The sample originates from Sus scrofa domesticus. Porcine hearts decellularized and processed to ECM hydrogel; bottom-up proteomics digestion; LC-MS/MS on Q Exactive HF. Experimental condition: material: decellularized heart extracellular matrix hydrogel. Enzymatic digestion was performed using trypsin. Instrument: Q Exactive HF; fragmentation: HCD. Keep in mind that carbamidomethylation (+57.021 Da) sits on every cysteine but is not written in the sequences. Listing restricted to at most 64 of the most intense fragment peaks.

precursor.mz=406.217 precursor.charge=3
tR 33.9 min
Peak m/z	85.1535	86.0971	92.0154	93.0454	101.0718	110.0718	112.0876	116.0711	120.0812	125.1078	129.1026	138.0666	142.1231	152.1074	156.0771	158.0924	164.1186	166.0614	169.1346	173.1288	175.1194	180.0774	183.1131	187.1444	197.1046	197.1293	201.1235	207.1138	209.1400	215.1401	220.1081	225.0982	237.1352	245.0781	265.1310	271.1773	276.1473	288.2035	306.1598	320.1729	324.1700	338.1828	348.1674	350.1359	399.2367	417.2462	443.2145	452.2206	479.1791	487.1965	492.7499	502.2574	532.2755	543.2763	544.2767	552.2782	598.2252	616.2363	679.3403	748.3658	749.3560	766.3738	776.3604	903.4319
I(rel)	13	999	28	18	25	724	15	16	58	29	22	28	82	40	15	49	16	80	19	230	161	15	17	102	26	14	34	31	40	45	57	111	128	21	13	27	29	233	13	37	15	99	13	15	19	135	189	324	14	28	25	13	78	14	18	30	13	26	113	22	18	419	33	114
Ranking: {"LTVHSFDELR": "near certain, 99%"}
Modifications: none
Molecular formula: C54H85N15O17
Monoisotopic mass: 1215.6248 Da
Intensity explained: 87%
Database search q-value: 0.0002
Measured neutral mass: 1215.629 Da
Ion assignments:
86.10: Imm-L/I
110.07: Imm-H
112.09: Imm-R-17
120.08: Imm-F
158.09: y1-17
173.13: int. TV-28
175.12: y1
183.11: int. TV-18
187.14: a2
197.10: int. HS-28
197.13: b2-18
201.12: int. TV
209.14: int. VH-28
215.14: b2
225.10: int. HS
237.14: int. VH
245.08: int. DE
271.18: y2-17
288.20: y2
320.17: int. TVH-18
324.17: int. VHS
338.18: int. TVH
350.14: int. SFD
399.24: y3-18
417.25: y3
443.21: y7-18^2+
452.22: y7^2+
479.18: int. SFDE
487.20: int. HSFD
492.75: y8-18^2+
532.28: y4
543.28: y9-18^2+
552.28: y9^2+
679.34: y5
748.37: y6-18
766.37: y6
903.43: y7